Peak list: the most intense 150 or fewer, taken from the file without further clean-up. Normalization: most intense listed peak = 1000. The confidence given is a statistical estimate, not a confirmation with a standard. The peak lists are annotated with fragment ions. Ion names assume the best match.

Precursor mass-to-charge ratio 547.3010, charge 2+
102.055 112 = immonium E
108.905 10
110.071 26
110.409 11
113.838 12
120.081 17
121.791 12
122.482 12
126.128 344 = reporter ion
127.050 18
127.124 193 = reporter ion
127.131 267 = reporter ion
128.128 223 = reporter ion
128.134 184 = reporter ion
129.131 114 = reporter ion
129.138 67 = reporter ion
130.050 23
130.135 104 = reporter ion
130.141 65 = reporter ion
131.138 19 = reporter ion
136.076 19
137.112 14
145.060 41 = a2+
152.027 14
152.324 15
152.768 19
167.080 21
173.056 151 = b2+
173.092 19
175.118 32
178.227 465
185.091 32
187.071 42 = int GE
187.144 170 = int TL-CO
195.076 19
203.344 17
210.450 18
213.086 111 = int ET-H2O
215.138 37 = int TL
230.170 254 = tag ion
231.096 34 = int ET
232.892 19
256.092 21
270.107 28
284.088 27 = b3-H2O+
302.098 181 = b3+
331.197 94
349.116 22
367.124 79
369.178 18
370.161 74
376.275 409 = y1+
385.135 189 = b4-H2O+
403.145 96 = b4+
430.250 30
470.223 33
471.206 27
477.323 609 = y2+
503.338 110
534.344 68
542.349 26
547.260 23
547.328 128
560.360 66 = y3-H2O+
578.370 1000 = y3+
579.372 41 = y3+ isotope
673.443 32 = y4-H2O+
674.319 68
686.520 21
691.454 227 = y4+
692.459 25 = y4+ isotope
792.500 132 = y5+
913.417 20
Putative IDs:
1. DGETLTTK(+229.16) | 0.99
Precursor mass error: +0.8 ppm; Matched intensity: 76%; Backbone bonds with an ion: 6 of 7; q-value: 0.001; Protein match: Adrenodoxin, mitochondrial (Fdx1, P24483); Precursor neutral mass: 1092.587 Da; Order taken from the database: D1-G2

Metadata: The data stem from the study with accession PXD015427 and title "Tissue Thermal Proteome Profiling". Biological source: Rattus norvegicus. Thermal proteome profiling is applied to tissues from animals dosed with the histone deacetylase inhibitor panobinostat, and to whole blood, to map proteome-wide thermal stability and organ-specific target and off-target engagement. Samples heated across a temperature range are multiplexed with TMT10 labels, so each run holds several temperature points. Heated tissue or blood lysates processed with modified SP3, trypsin digestion, TMT10 labelling; shotgun LC-MS/MS on Q Exactive and Orbitrap Fusion Lumos. The peptides come from proteins digested with trypsin. Fragmentation type: HCD.